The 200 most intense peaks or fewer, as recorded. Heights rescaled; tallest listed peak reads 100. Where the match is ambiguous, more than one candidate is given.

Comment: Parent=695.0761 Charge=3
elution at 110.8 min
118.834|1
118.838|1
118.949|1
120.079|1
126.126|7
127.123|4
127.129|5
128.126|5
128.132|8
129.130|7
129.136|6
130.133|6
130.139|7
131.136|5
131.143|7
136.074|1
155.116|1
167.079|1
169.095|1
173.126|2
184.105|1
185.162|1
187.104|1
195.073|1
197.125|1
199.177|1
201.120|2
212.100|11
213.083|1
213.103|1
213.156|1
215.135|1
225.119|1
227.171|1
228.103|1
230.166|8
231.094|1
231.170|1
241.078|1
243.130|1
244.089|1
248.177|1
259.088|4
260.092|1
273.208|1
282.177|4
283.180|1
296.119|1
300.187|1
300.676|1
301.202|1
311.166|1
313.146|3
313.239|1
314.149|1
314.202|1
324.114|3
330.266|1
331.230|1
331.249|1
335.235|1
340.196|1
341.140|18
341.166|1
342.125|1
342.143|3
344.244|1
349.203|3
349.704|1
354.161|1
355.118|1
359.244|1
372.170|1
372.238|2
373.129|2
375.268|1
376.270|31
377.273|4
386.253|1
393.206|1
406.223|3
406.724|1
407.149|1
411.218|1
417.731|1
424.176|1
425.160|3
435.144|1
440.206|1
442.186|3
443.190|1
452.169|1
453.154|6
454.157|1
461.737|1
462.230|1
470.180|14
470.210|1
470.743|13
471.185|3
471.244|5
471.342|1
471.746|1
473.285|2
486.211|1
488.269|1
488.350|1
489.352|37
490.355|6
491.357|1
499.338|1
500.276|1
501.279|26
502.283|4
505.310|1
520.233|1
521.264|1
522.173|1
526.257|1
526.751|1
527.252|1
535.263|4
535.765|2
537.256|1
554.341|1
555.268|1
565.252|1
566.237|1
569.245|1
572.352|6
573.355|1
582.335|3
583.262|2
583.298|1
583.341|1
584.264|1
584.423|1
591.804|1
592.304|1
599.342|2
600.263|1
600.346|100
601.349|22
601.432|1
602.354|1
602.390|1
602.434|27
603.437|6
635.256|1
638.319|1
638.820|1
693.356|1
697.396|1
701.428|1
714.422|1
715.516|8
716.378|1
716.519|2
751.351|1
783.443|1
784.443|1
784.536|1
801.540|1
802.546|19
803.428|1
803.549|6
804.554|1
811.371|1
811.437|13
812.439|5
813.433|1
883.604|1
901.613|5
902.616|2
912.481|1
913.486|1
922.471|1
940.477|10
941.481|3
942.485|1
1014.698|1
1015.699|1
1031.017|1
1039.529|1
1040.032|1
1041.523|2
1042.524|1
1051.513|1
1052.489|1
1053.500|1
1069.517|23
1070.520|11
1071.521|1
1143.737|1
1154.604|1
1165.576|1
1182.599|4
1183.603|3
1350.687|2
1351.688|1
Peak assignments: b4 600.346 | y2 489.352 | y1 376.270 | y3 602.434 | b3 501.279 | b8 1069.517 | b4 isotope 601.349 | y5 802.546 | int. PNE 341.140 | int. PNEE 470.180 | b6 811.437 | int. PN 212.100 | b8 isotope 1070.520 | b7 940.477 | intact tag 230.166 | reporter 128.132 | y4 715.516 | reporter 129.130 | reporter 130.139 | reporter 126.126 | reporter 131.143 | a4 572.352 | y2 isotope 490.355 | y5 isotope 803.549 | y3 isotope 603.437 | reporter 130.133 | reporter 129.136 | y6 901.613 | reporter 128.126 | reporter 127.129 | b6 isotope 812.439 | reporter 131.136 | int. LVS-H2O 282.177 | reporter 127.123 | int. EE 259.088 | b3 isotope 502.283 | y1 isotope 377.273 | b9 1182.599 | b7 isotope 941.481 | b4-H2O 582.335 | int. PNEE isotope 471.185 | int. PNE isotope 342.143 | b9 isotope 1183.603 | a3 473.285 | y4 isotope 716.519 | int. SL 201.120 | b2 372.238 | b11-H2O 1350.687 | y6 isotope 902.616 | a8 1041.523 | int. PNEEL 583.262 | int. SL-CO 173.126 | int. NEE 373.129 | b1 301.202 | a4 isotope 573.355 | int. LVS 300.187 | b11-H2O isotope 1351.688 | b8-NH3 1052.489 | y7 1014.698 | int. PN-CO 184.105 | int. EE-H2O 241.078 | int. SLL 314.202 | int. LL-CO 199.177 | a7 912.481 | b8 2nd isotope 1071.521 | int. EL-CO 215.135 | b5 697.396 | int. NE 244.089 | int. VS 187.104 | b4 2nd isotope 602.354 | int. VS-H2O 169.095 | a8 isotope 1042.524 | int. LV-CO 185.162 | y1-NH3 359.244 | int. PN isotope 213.103 | int. LV 213.156 | a6 783.443 | a1 273.208 | int. EEL 372.170 | int. EL 243.130 | int. NEE-H2O 355.118 | int. EVPN 440.206 | a9 1154.604 | b4-H2O isotope 583.341 | int. LL 227.171 | b8-NH3 isotope 1053.500 | int. LVS-H2O isotope 283.180 | int. VP 197.125 | a6 isotope 784.443 | y2 2nd isotope 491.357 | int. EE-CO 231.094 | y3-H2O 584.423 | y5-H2O 784.536 | b8-H2O 1051.513 | b7-H2O 922.471 | y7 isotope 1015.699 | intact tag isotope 231.170 | a2 344.244 | b7 2nd isotope 942.485 | a7 isotope 913.486 | y6-H2O 883.604 | b9-NH3 1165.576 | y5 2nd isotope 804.554 | int. VPN 311.166 | int. PNEEL isotope 584.264 | int. EE isotope 260.092 | y2-H2O 471.342 | int. EEL-H2O 354.161 | int. EL-H2O 225.119 | y7-NH3 2+ 499.338 | y8 1143.737 | int. NEEL 486.211
Possible identities:
* [TMT6plex]-AAEVPNEELVSLLLK[TMT6plex] [0.99]
Modified residues: a TMT 6/10/11-plex tag on the N-terminus and a TMT 6/10/11-plex tag on K15; Theoretical neutral mass: 2082.2342 Da; Cleavages seen: 14 of 14; Protein: Intermembrane lipid transfer protein VPS13C (Vps13c, Q8BX70); Taxon: Mus musculus

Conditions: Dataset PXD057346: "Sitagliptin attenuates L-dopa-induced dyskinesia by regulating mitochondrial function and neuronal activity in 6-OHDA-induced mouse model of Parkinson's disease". Organism: Mus musculus. Sample details: run type: fraction series; material: striatum; mixed conditions: vehicle + L-dopa and sitagliptin + L-dopa; fraction: fraction 05. Protease: trypsin. The instrument was Orbitrap Exploris 240, and the fragmentation method was HCD.